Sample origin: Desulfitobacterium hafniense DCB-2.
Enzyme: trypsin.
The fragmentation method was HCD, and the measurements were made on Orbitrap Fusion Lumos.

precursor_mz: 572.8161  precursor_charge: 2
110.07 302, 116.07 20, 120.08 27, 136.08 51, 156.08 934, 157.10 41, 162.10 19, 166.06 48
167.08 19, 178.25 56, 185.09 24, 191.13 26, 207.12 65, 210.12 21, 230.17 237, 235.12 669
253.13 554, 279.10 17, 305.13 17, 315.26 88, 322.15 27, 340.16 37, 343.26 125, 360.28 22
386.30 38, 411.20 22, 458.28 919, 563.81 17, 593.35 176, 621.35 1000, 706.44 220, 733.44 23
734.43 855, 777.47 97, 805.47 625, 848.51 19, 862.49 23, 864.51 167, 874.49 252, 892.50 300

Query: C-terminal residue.
H, histidine.

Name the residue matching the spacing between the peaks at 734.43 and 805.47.
gap=71.04; residue=alanine (A); residue mass=71.04

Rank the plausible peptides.
[+229.1629]-LDYLASPH
Match confidence: 99%

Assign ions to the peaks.
110.07 imm(H)
136.08 imm(Y)
156.08 y1+
157.10 SP-CO internal
167.08 SP-H2O internal
185.09 SP internal
230.17 intact tag
235.12 y2-H2O+
253.13 y2+
279.10 DY internal
315.26 a1+
322.15 y3-H2O+
340.16 y3+
343.26 b1+
411.20 y4+
458.28 b2+
563.81 p-H2O++
593.35 a3+
621.35 b3+
706.44 a4+
734.43 b4+
777.47 a5+
805.47 b5+
864.51 a6+
874.49 b6-H2O+
892.50 b6+

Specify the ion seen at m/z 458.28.
m/z 458.28 corresponds to b2+, i.e. the first 2 residues (LD), charge 1+.

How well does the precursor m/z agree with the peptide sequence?
By calculation the m/z is 572.8136, which means an error of +4.3 ppm.

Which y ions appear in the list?
y1, y2, y3 and y4.

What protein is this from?
NADH-quinone oxidoreductase subunit D (nuoD, Q24UB8), residues 71 to 78.